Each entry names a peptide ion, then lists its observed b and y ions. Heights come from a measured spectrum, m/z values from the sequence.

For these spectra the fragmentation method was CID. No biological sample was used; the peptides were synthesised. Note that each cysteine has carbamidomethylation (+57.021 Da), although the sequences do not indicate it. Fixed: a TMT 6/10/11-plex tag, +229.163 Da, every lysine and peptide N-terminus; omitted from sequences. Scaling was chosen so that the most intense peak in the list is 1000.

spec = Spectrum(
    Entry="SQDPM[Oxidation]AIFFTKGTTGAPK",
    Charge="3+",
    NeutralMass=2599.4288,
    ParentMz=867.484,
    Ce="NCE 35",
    peaks=[(376.276, 182, "y1"), (473.328, 364, "y2"), (560.288, 1000, "b3"), (601.387, 91, "y4"), (659.908, 91, "y9^2+"), (702.435, 91, "y5"), (733.443, 91, "y10^2+"), (803.482, 273, "y6"), (804.376, 182, "b5"), (806.977, 182, "y11^2+"), (1021.081, 909, "y15^2+"), (1064.561, 273, "b16^2+")]
)

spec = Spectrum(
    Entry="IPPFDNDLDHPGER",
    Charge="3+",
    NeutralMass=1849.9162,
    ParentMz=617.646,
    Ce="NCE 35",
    peaks=[(175.119, 20, "y1"), (229.622, 30, "y4^2+"), (298.151, 200, "y5^2+"), (304.162, 10, "y2"), (343.254, 570, "b1"), (355.664, 40, "y6^2+"), (361.183, 50, "y3"), (412.206, 140, "y7^2+"), (440.307, 70, "b2"), (458.236, 1000, "y4"), (469.720, 60, "y8^2+"), (526.741, 430, "y9^2+"), (584.255, 70, "y10^2+"), (595.295, 510, "y5"), (657.789, 20, "y11^2+"), (684.428, 200, "b4"), (697.351, 390, "b10^2+"), (706.315, 30, "y12^2+"), (710.322, 360, "y6"), (745.878, 130, "b11^2+"), (754.842, 600, "y13^2+"), (774.388, 20, "b12^2+"), (799.455, 350, "b5"), (823.406, 120, "y7"), (838.910, 190, "b13^2+"), (913.498, 30, "b6"), (938.433, 50, "y8"), (1028.525, 200, "b7"), (1052.476, 50, "y9"), (1141.609, 40, "b8"), (1167.503, 20, "y10"), (1256.636, 180, "b9")]
)

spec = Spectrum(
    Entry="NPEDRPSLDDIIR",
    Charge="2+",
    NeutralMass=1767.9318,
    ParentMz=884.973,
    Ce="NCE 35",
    peaks=[(344.213, 100, "b1"), (401.287, 260, "y3"), (441.266, 10, "b2"), (516.314, 360, "y4"), (542.809, 80, "y9^2+"), (569.806, 70, "b8^2+"), (570.308, 130, "b3"), (600.323, 20, "y10^2+"), (627.320, 50, "b9^2+"), (631.341, 20, "y5"), (684.833, 70, "b10^2+"), (685.335, 1000, "b4"), (713.370, 100, "y12^2+"), (741.375, 60, "b11^2+"), (744.425, 10, "y6"), (797.917, 120, "b12^2+"), (831.457, 130, "y7"), (841.437, 140, "b5"), (928.510, 170, "y8"), (938.489, 10, "b6"), (1025.521, 40, "b7"), (1084.611, 260, "y9"), (1138.605, 20, "b8"), (1199.638, 40, "y10"), (1253.632, 330, "b9"), (1368.659, 190, "b10"), (1425.733, 10, "y12"), (1481.743, 20, "b11"), (1594.827, 60, "b12")]
)

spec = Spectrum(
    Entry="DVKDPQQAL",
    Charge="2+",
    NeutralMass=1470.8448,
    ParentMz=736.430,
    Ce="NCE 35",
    peaks=[(331.198, 20, "y3"), (345.197, 130, "b1"), (444.266, 60, "b2"), (459.256, 1000, "y4"), (507.305, 20, "b5^2+"), (556.309, 360, "y5"), (571.335, 210, "b6^2+"), (635.364, 790, "b7^2+"), (670.882, 520, "b8^2+"), (671.336, 290, "y6"), (801.523, 70, "b3"), (916.550, 960, "b4"), (1028.594, 80, "y7"), (1127.662, 100, "y8"), (1141.662, 50, "b6")]
)

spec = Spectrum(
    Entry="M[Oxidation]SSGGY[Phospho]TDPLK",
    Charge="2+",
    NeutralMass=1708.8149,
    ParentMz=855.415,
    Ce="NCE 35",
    peaks=[(376.276, 120, "y1"), (377.206, 30, "b1"), (464.238, 10, "b2"), (489.360, 10, "y2"), (551.270, 20, "b3"), (586.413, 1000, "y3"), (701.440, 10, "y4"), (802.487, 50, "y5"), (908.342, 10, "b6"), (1009.390, 10, "b7"), (1045.517, 20, "y6"), (1102.538, 10, "y7"), (1124.417, 580, "b8"), (1159.560, 30, "y8"), (1246.592, 20, "y9"), (1333.624, 30, "y10"), (1334.554, 40, "b10")]
)

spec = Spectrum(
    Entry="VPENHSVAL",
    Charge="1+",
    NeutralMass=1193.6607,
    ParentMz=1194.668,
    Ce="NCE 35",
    peaks=[(526.298, 20, "y5"), (555.334, 110, "b3"), (640.341, 40, "y6"), (669.377, 140, "b4"), (806.436, 270, "b5"), (866.437, 1000, "y8"), (893.468, 370, "b6"), (992.536, 600, "b7"), (1063.573, 660, "b8")]
)

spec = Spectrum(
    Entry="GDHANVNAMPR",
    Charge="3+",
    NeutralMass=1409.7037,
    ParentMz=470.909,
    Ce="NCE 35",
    peaks=[(175.119, 211, "y1"), (202.110, 11, "y3^2+"), (237.628, 22, "y4^2+"), (270.142, 600, "b3^2+"), (272.172, 444, "y2"), (287.192, 33, "b1"), (294.650, 33, "y5^2+"), (305.661, 378, "b4^2+"), (344.184, 56, "y6^2+"), (362.682, 1000, "b5^2+"), (401.205, 78, "y7^2+"), (402.219, 289, "b2"), (403.212, 322, "y3"), (412.217, 522, "b6^2+"), (436.724, 133, "y8^2+"), (474.249, 78, "y4"), (505.253, 344, "y9^2+"), (539.278, 400, "b3"), (562.767, 67, "y10^2+"), (570.277, 789, "b9^2+"), (588.292, 878, "y5"), (610.315, 167, "b4"), (618.803, 244, "b10^2+"), (687.361, 267, "y6"), (724.358, 44, "b5"), (801.404, 267, "y7"), (872.441, 33, "y8")]
)

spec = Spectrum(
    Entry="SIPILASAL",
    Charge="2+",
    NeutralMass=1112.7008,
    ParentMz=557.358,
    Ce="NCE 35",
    peaks=[(290.171, 400, "y3"), (474.292, 400, "y5"), (640.423, 400, "b4"), (753.507, 400, "b5"), (824.544, 1000, "b6"), (911.576, 400, "b7")]
)

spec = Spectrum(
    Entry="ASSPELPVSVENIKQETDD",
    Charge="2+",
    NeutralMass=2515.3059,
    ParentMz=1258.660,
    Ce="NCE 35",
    peaks=[(388.239, 70, "b2"), (475.271, 230, "b3"), (572.324, 20, "b4"), (660.828, 10, "y9^2+"), (701.367, 790, "b5"), (814.451, 730, "b6"), (851.938, 20, "y13^2+"), (908.481, 10, "y14^2+"), (911.504, 70, "b7"), (955.554, 320, "b14^2+"), (964.478, 340, "y6"), (1010.572, 250, "b8"), (1019.583, 260, "b15^2+"), (1021.528, 40, "y16^2+"), (1077.562, 90, "y7"), (1084.104, 410, "b16^2+"), (1097.604, 130, "b9"), (1108.560, 10, "y18^2+"), (1134.628, 130, "b17^2+"), (1191.605, 1000, "y8"), (1192.141, 780, "b18^2+"), (1196.672, 100, "b10"), (1320.648, 220, "y9"), (1325.715, 150, "b11"), (1419.716, 110, "y10"), (1439.758, 110, "b12"), (1506.749, 310, "y11"), (1552.842, 150, "b13"), (1605.817, 40, "y12"), (1702.870, 820, "y13"), (1815.954, 160, "y14"), (1910.100, 40, "b14"), (1944.996, 10, "y15")]
)